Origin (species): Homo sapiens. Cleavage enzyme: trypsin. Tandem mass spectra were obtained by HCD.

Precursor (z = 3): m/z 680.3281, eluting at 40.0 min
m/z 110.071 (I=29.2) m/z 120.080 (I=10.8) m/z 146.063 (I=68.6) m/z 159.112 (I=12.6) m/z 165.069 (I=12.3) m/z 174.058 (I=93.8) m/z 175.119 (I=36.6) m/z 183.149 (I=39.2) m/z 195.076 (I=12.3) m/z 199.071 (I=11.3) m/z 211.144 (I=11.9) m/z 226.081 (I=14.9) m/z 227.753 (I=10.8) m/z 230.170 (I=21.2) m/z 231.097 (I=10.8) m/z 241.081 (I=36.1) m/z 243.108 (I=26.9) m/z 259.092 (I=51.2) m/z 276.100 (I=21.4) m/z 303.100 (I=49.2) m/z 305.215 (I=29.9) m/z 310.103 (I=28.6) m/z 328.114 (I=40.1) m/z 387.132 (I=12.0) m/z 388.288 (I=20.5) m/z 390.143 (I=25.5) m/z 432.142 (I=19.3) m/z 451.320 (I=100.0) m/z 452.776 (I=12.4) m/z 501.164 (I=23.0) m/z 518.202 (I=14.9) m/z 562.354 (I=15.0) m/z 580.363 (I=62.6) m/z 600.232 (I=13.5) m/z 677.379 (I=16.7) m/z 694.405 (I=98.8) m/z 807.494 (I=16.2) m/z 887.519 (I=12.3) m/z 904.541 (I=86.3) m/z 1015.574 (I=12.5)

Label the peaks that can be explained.
451.320 y1+ +K[TMTpro]; 580.363 y2+ +E; 694.405 y3+ +N; 807.494 y4+ +L; 904.541 y5+ +P; 452.776 y5++; 174.058 b1+ +[Acetyl]-M; 303.100 b2+ +E; 432.142 b3+ +E; 562.354 y2-H2O+; 677.379 y3-NH3+; 887.519 y5-NH3+; 1015.574 y6-NH3+; 501.164 b4-H2O+; 600.232 b5-H2O+; 146.063 a1+; 183.149 internal PL-CO; 211.144 internal PL; 231.097 internal EE-CO; 241.081 internal EE-H2O; 243.108 internal NQ; 259.092 internal EE; 276.100 internal QM[Oxidation]; 390.143 internal NQM[Oxidation]; 518.202 internal NQM[Oxidation]Q; 305.215 tag ion

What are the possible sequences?
[Acetyl]-MEESVNQM[Oxidation]QPLNEK[TMTpro]
Certainty: 0.99

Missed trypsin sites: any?
No site was missed.

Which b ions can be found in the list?
b1, b2 and b3.

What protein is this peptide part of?
RNA-binding protein RO60 (RO60, P10155), residues 1 to 14.